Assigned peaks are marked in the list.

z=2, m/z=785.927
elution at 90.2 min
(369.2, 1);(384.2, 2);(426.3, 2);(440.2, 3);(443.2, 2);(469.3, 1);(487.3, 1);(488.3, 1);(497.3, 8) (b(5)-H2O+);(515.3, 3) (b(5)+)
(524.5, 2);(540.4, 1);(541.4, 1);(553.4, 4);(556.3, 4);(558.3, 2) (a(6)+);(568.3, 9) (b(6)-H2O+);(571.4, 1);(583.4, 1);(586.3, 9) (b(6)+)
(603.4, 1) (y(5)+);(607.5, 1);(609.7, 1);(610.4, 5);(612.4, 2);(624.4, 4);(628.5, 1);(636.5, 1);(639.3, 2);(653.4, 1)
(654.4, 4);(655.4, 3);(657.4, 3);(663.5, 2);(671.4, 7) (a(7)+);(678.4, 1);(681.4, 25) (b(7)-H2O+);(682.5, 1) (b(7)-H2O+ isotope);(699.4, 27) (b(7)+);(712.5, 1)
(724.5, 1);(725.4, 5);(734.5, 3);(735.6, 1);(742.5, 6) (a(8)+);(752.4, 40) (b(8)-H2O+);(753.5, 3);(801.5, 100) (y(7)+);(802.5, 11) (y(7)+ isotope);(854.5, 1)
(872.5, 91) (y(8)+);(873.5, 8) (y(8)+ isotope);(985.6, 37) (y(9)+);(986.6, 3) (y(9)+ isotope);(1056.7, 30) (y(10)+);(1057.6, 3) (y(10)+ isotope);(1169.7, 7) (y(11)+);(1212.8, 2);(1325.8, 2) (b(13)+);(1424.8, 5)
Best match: GASWLALAPTDEIVK (0.99)
PTMs: none
Monoisotopic mass: 1569.8403 Da
Backbone bonds with an ion: 7 of 14
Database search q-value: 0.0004
From protein: Phosphotriesterase-related protein (mhp389, Q600R5)
Position in protein: 106-120
Species: Mesomycoplasma hyopneumoniae
Precursor neutral mass: 1569.839 Da

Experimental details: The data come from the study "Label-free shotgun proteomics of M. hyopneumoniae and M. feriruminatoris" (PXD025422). Organisms in this study: Mesomycoplasma hyopneumoniae 232 and Mycoplasma feriruminatoris. Sample details: strain: 232; material: cells; medium: Hayflick medium without glucose with 0.5% sodium pyruvate; time: 48 h growth. The enzyme used for digestion was trypsin. Mass spectrometer LTQ Orbitrap Velos, fragmentation CID. Expect fragment mass errors of up to 0.5 m/z.